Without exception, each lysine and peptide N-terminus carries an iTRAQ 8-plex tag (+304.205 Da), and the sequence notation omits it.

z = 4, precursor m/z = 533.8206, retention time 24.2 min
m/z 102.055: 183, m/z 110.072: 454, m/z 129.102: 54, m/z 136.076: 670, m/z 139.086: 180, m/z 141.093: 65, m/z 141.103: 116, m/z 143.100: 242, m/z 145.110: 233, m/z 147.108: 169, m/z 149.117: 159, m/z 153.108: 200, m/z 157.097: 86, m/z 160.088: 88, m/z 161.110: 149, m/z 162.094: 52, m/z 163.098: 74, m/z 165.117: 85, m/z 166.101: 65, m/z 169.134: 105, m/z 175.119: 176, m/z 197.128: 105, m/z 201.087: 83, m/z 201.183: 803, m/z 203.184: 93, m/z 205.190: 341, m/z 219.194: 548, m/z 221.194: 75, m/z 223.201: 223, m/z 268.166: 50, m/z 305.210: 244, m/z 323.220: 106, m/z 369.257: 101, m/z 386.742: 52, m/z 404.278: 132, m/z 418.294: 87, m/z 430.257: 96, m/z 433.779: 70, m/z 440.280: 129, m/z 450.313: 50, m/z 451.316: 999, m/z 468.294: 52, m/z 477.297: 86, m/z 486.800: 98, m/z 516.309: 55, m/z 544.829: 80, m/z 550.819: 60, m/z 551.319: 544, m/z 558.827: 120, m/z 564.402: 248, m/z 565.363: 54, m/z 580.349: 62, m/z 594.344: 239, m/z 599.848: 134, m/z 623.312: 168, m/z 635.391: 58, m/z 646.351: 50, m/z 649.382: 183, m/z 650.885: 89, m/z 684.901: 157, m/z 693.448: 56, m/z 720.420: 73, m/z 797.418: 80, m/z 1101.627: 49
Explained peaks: y1 at 451.32 | y2 at 564.40 | y3 at 693.45 | b1++ at 369.26 | b2++ at 433.78 | b6++ at 684.90 | b7++ at 720.42 | immonium E at 102.06 | whole tag at 305.21
First choice: KERMSQAELK [very strong]
PTMs: only the fixed ones; Formula: C71[13C]21H162N25[15N]3O26S; Calculated mass: 2131.2551 Da; Precursor mass error: -0.9 ppm; Backbone bonds with an ion: 6 of 9; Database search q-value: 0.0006; Protein match: Myosin XVIIIAa (A0A3Q1EU38)

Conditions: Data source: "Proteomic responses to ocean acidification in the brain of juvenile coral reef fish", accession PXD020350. Biological source: Acanthochromis polyacanthus. Sample conditions: material: whole brain; time: juvenile, 5 weeks old; extract: protein, tryptic peptides, SCX fractionated; mixed channels: control and elevated CO2 (short-term, long-term, inter-generational) for sensitive and tolerant parental phenotypes. Cleavage enzyme: trypsin. Spectra from Q Exactive HF.